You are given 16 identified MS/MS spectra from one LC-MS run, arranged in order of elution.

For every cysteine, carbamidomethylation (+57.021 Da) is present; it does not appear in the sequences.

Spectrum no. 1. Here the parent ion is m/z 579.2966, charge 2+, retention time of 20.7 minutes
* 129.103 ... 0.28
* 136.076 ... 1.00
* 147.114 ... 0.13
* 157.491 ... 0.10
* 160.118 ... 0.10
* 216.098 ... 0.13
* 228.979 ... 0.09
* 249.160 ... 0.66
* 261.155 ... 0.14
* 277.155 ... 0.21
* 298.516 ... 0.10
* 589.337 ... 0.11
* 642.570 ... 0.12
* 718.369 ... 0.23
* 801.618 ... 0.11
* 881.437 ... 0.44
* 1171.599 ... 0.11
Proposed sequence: LYYESQINK
Reliability: secure
Share of listed intensity explained: 82%
Bond coverage: 5 of 8
Identified fragments: y1 (147.11); y2 (261.16); y5 (589.34); y6 (718.37); y7 (881.44); b2 (277.16); y1-H2O (129.10); a2 (249.16); internal SQ (216.10); Y immonium (136.08)

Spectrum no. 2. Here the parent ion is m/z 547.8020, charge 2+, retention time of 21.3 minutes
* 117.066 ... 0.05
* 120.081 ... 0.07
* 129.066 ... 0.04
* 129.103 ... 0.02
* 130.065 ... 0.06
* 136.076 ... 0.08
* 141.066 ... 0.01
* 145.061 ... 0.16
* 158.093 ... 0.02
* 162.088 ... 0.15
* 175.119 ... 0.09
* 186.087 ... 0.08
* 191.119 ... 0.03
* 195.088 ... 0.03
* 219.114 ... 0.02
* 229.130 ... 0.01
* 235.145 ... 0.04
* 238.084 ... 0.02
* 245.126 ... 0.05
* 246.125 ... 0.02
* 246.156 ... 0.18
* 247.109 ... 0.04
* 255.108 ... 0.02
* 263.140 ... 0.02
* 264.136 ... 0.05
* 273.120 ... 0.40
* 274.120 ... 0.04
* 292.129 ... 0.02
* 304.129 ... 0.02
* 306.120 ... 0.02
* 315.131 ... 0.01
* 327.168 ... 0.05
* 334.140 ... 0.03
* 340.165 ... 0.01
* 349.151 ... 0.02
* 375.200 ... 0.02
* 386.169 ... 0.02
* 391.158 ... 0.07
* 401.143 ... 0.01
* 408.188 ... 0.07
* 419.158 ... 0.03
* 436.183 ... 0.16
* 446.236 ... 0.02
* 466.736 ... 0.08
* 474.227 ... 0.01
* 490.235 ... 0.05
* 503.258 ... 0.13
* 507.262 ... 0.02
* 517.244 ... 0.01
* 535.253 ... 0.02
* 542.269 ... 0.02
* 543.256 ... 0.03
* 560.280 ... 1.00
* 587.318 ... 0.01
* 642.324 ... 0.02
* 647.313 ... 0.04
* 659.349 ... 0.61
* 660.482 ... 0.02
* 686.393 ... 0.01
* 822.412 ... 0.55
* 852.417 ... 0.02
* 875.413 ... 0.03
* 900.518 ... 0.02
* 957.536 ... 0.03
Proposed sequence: HGTLVLPSDR
Reliability: probable
Share of listed intensity explained: 12%
Bond coverage: 6 of 9
Identified fragments: y1 (175.12); y4 (474.23); y5 (587.32); y6 (686.39); y8 (900.52); y9 (957.54); b2 (195.09); y1-NH3 (158.09); y2-NH3 (273.12)

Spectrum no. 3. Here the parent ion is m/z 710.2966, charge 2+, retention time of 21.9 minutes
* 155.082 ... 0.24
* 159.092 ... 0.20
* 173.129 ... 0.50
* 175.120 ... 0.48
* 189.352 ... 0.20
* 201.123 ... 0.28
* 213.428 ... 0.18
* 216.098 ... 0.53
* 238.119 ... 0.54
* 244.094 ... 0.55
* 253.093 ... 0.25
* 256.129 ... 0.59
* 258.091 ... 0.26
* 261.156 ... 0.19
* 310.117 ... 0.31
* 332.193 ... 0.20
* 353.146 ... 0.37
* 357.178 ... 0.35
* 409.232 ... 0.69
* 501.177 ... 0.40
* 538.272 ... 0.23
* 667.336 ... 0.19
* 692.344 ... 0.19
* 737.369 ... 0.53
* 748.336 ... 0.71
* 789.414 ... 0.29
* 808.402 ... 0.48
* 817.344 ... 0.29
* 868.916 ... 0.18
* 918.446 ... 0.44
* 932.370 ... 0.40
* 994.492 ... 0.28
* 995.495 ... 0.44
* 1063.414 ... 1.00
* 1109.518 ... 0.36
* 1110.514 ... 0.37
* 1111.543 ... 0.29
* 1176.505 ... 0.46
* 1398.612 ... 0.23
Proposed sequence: NEIMDDNYYSR
Reliability: secure
Share of listed intensity explained: 28%
Bond coverage: 5 of 10
Identified fragments: y1 (175.12); y6 (817.34); y7 (932.37); y8 (1063.41); y9 (1176.51); b2 (244.09); b3 (357.18); a2 (216.10)
Further peaks fit a co-eluting peptide: ATTVTGTPCQDWAAQEPHR/3 at m/z 709.33, with y3 (409.23); y4 (538.27); y6 (737.37); y7 (808.40); y8 (994.49); y9 (1109.52)

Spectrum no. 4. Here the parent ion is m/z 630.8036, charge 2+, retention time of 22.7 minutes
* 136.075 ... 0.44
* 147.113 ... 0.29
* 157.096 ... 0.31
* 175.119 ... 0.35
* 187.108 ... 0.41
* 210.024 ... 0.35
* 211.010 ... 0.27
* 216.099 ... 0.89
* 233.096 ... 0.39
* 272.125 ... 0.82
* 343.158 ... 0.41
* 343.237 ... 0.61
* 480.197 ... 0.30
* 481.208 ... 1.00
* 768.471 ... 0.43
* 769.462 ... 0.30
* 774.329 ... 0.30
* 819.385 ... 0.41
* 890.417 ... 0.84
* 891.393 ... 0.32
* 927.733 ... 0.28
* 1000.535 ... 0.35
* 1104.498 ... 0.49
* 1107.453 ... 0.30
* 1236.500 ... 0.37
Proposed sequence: GVDVAEDEDALK
Reliability: probable
Share of listed intensity explained: 28%
Bond coverage: 5 of 11
Identified fragments: y1 (147.11); y7 (819.39); y8 (890.42); y10 (1104.50); b2 (157.10); b3 (272.13)

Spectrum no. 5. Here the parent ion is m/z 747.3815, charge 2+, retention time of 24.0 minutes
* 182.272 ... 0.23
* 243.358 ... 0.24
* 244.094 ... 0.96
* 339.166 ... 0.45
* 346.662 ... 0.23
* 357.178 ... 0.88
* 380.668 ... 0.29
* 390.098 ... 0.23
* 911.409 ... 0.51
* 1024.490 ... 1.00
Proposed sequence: ENLILDNYKEDK
Reliability: probable
Share of listed intensity explained: 76%
Bond coverage: 4 of 11
Identified fragments: y7 (911.41); y8 (1024.49); b2 (244.09); b3 (357.18); b3-H2O (339.17)

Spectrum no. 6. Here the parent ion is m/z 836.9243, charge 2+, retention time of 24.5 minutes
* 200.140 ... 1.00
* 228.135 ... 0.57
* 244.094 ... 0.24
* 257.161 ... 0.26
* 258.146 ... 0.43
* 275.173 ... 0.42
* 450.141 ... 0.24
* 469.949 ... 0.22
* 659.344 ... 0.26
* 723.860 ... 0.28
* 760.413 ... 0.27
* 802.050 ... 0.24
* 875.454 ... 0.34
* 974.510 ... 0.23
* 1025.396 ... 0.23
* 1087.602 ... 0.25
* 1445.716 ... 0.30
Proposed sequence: NLNEDLVDKEIDQK
Reliability: probable
Share of listed intensity explained: 75%
Bond coverage: 6 of 13
Identified fragments: y2 (275.17); y6 (760.41); y7 (875.45); y8 (974.51); y9 (1087.60); y12 (1445.72); b2 (228.14); y2-H2O (257.16); y2-NH3 (258.15); a2 (200.14); internal NE (244.09)

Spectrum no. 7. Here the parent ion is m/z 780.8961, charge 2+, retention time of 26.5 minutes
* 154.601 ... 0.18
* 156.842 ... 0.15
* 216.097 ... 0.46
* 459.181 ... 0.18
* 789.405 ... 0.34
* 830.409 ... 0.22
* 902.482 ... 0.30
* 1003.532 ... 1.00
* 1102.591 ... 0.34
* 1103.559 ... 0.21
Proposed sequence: TNDQVTIEAAEEIK
Reliability: probable
Share of listed intensity explained: 78%
Bond coverage: 5 of 13
Identified fragments: y7 (789.41); y8 (902.48); y9 (1003.53); y10 (1102.59); b2 (216.10); b4 (459.18)

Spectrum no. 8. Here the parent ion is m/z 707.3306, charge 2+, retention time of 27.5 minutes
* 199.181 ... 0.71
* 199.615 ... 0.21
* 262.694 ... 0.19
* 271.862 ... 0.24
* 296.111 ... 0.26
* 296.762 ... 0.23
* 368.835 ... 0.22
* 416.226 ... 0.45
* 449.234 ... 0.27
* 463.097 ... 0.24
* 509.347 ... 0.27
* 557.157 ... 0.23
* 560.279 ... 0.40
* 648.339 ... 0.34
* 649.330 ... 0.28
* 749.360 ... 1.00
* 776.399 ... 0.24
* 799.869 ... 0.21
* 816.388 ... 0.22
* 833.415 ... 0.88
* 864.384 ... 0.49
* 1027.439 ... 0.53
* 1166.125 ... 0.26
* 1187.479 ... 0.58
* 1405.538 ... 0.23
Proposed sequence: LICYDGFEPSGR
Reliability: probable
Share of listed intensity explained: 41%
Bond coverage: 5 of 11
Identified fragments: y4 (416.23); y7 (749.36); y8 (864.38); y9 (1027.44); y10 (1187.48); a2 (199.18)

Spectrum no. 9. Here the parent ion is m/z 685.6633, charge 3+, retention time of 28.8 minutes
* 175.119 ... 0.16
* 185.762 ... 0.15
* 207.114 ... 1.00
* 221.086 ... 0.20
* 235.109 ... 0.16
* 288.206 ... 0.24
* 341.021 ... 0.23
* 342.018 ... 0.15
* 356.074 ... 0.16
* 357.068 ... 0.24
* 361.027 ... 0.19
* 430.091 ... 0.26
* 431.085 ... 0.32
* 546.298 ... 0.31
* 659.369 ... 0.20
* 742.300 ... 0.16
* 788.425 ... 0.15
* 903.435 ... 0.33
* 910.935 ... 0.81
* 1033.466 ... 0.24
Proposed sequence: SFTERPGFTEDEIEEIR
Reliability: probable
Share of listed intensity explained: 60%
Bond coverage: 7 of 16
Identified fragments: y1 (175.12); y2 (288.21); y4 (546.30); y5 (659.37); y6 (788.43); y7 (903.44); y15^2+ (910.94); b2 (235.11); a2 (207.11)

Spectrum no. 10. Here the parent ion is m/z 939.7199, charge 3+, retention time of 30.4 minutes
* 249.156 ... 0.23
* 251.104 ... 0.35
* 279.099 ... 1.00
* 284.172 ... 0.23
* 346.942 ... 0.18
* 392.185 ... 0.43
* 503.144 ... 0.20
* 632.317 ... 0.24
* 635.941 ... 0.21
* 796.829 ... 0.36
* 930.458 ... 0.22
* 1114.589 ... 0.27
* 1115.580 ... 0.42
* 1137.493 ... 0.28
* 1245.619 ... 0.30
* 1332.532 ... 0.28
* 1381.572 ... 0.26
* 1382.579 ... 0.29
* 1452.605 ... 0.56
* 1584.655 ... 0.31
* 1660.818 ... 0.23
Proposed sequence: YDLYGTDENYMADENDEFSNFHK
Reliability: probable
Share of listed intensity explained: 53%
Bond coverage: 7 of 22
Identified fragments: y2 (284.17); y5 (632.32); y9 (1137.49); y11 (1381.57); y12 (1452.61); b2 (279.10); b3 (392.19); a2 (251.10); y11 13C (1382.58)

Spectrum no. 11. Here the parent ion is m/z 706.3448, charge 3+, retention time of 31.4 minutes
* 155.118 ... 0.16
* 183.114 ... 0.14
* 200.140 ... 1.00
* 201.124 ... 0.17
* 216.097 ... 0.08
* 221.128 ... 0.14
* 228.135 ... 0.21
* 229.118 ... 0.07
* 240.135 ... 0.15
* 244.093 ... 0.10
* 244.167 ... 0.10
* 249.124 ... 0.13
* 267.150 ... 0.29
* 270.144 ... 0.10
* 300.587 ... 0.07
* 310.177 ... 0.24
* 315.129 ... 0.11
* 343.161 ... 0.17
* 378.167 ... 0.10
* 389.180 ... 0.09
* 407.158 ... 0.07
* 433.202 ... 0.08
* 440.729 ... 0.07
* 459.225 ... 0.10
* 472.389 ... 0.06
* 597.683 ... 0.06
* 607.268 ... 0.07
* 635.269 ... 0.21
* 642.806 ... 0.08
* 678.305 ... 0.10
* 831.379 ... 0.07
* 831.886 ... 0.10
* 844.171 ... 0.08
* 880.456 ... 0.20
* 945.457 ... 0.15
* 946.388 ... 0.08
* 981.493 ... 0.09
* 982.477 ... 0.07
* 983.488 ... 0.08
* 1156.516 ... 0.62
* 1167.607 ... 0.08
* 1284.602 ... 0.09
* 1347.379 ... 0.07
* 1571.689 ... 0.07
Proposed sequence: NIDITFEKPLEYNDDYK
Reliability: probable
Share of listed intensity explained: 55%
Bond coverage: 7 of 16
Identified fragments: y2 (310.18); y7 (946.39); y9 (1156.52); y10 (1284.60); y10^2+ (642.81); y13^2+ (831.38); y15^2+ (945.46); b2 (228.14); b3 (343.16); a2 (200.14); internal ID-CO (201.12); internal TF-CO (221.13); internal ID (229.12); internal TF (249.12); internal TFE (378.17); internal EYN (407.16); y13^2+ 13C (831.89)

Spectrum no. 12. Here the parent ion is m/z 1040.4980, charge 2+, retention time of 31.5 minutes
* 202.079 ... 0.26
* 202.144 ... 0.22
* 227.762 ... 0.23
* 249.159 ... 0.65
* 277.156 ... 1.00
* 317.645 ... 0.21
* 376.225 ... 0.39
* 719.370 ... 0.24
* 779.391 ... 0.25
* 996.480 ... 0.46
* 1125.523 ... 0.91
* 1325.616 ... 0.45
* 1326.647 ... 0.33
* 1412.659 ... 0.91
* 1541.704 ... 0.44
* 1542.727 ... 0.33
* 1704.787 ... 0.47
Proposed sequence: LYVYESSIENYTSENLR
Reliability: secure
Share of listed intensity explained: 71%
Bond coverage: 7 of 16
Identified fragments: y6 (719.37); y8 (996.48); y9 (1125.52); y12 (1412.66); y13 (1541.70); y14 (1704.79); b2 (277.16); b3 (376.23); a2 (249.16)

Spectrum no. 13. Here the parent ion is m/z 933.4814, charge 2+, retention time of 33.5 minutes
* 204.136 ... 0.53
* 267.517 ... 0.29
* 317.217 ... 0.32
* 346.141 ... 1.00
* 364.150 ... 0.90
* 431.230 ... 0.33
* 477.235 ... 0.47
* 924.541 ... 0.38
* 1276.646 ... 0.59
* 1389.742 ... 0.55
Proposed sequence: FSEILDNSTIENSVIGK
Reliability: probable
Share of listed intensity explained: 81%
Bond coverage: 5 of 16
Identified fragments: y2 (204.14); y3 (317.22); y12 (1276.65); y13 (1389.74); b3 (364.15); b4 (477.24); b3-H2O (346.14)

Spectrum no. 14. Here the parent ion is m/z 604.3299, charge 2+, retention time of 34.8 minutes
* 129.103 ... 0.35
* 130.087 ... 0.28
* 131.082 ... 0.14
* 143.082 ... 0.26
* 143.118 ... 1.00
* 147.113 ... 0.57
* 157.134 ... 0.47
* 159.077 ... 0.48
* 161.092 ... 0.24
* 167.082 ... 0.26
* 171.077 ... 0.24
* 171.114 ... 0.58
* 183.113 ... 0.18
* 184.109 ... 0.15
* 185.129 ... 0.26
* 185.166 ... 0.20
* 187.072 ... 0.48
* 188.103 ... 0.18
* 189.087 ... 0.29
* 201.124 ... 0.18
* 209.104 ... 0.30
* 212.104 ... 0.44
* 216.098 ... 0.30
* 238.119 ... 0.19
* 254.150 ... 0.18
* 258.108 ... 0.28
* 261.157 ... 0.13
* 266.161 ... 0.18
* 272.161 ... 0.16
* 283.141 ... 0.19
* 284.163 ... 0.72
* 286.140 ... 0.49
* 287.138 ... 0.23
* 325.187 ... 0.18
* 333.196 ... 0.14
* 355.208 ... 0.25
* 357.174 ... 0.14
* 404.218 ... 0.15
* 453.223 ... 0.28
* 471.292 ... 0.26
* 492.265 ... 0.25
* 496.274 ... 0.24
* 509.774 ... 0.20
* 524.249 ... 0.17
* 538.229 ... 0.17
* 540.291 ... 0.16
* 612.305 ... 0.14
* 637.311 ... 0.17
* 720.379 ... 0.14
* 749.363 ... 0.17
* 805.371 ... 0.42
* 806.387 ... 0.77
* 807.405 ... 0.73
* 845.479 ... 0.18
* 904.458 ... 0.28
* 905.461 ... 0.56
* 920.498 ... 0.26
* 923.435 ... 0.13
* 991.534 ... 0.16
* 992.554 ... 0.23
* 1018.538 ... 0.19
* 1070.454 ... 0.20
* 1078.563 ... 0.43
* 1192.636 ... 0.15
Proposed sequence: NTFFLNPLNK
Reliability: probable
Share of listed intensity explained: 13%
Bond coverage: 5 of 9
Identified fragments: y1 (147.11); y2 (261.16); y4 (471.29); y7 (845.48); y8 (992.55); b2 (216.10); y1-H2O (129.10); y1-NH3 (130.09); a2 (188.10)
Further peaks fit a co-eluting peptide: VADALTNAVAHVDDM[Oxidation]PNALSALSDLHAHK/5 at m/z 603.30, with b2 (171.11); b3 (286.14); y3 (355.21); b4 (357.17); y4 (492.27); y6 (720.38); y8 (920.50); y9 (991.53); y10 (1078.56)

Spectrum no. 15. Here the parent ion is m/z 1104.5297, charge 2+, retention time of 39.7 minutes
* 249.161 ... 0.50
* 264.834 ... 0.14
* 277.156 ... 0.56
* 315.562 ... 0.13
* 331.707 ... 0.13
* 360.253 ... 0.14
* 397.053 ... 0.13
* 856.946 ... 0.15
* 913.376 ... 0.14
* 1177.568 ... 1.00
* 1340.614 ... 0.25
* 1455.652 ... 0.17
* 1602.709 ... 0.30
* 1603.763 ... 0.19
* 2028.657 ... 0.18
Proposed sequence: YLISEFDYPNFEIDDTVK
Reliability: probable
Share of listed intensity explained: 68%
Bond coverage: 5 of 17
Identified fragments: y10 (1177.57); y11 (1340.61); y12 (1455.65); y13 (1602.71); b2 (277.16); a2 (249.16)

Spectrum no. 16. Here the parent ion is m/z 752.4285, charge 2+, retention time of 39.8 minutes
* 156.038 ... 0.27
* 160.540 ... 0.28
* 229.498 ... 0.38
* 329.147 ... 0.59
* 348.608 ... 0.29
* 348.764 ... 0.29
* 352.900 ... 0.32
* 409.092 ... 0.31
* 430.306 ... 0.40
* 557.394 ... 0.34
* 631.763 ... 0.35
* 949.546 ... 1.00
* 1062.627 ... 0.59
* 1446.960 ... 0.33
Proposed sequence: VDNLIYNEILGIK
Reliability: probable
Share of listed intensity explained: 45%
Bond coverage: 4 of 12
Identified fragments: y4 (430.31); y8 (949.55); y9 (1062.63); b3 (329.15)

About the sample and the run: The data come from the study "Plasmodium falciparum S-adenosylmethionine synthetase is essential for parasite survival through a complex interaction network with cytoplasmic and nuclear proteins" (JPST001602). Experimental condition: organism: Plasmodium falciparum; strain: NF54; extract: streptavidin pull-down of biotinylated proteins; method: nanoLC-MS/MS Orbitrap Exploris 480 DDA positive mode. Digestion protease: trypsin. Fragmentation was carried out by HCD.